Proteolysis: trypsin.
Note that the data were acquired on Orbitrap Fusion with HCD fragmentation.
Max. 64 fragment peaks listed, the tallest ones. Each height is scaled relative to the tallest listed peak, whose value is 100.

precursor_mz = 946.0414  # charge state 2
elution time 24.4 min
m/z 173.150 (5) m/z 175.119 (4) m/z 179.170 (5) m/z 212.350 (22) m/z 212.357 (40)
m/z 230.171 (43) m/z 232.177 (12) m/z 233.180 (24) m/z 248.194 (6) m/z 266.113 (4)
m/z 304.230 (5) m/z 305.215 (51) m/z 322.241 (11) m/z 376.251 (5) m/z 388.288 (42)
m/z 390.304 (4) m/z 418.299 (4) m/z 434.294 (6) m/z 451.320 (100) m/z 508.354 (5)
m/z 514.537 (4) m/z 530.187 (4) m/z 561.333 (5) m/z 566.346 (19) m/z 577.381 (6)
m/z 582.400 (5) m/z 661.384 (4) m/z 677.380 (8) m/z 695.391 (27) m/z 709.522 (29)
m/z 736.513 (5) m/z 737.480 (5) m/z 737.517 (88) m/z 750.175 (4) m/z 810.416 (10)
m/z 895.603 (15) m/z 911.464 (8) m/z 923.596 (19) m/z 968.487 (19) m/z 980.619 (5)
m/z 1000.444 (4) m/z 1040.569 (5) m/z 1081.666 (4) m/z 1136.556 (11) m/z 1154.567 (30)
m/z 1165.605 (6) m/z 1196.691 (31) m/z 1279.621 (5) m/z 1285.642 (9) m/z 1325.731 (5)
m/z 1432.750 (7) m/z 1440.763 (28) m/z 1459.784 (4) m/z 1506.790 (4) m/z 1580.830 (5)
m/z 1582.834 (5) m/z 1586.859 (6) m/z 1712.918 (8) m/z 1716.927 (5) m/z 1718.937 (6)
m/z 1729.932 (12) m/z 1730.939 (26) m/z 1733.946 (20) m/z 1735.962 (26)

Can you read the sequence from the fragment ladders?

The precursor appears at m/z 946.0414 with charge 2+; its neutral mass is 1890.068 Da.

y ions: C-terminus first, starting mass water plus a proton (19.018):
y1 451.320: +432.302 = K(+304.21)
y2 566.346: +115.026 = D
y3 695.391: +129.045 = E
y4 810.416: +115.025 = D
y5 911.464: +101.048 = T
y6 968.487: +57.023 = G
y7 1154.567: +186.080 = W
Gap between the last y ion and the whole peptide (MH+): 736.51 = K(+304.21) with the terminal +304.21

Start at 1.007 (a proton) and follow the b series from the N-terminus:
b1 737.517: +736.510 = K(+304.21) with the terminal +304.21
b2 923.596: +186.079 = W
b3 980.619: +57.023 = G
b4 1081.666: +101.047 = T
b5 1196.691: +115.025 = D
b6 1325.731: +129.040 = E
b7 1440.763: +115.032 = D
From the final b ion to the full peptide (MH+, water subtracted): 432.30 = K(+304.21)

The peptide assignment is (tmtpro)-K(tmtpro)WGTDEDK(tmtpro), for which the calculated mass is 1890.067 Da.

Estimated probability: 0.99
Explained peaks:
* 451.32 = y1
* 737.52 = b1
* 305.22 = cleaved tag
* 1196.69 = b5
* 1154.57 = y7
* 709.52 = a1
* 1440.76 = b7
* 695.39 = y3
* 566.35 = y2
* 968.49 = y6
* 923.60 = b2
* 895.60 = a2
* 1136.56 = y7-H2O
* 810.42 = y4
* 677.38 = y3-H2O
* 911.46 = y5
* 434.29 = y1-NH3
* 980.62 = b3
* 1325.73 = b6
* 1081.67 = b4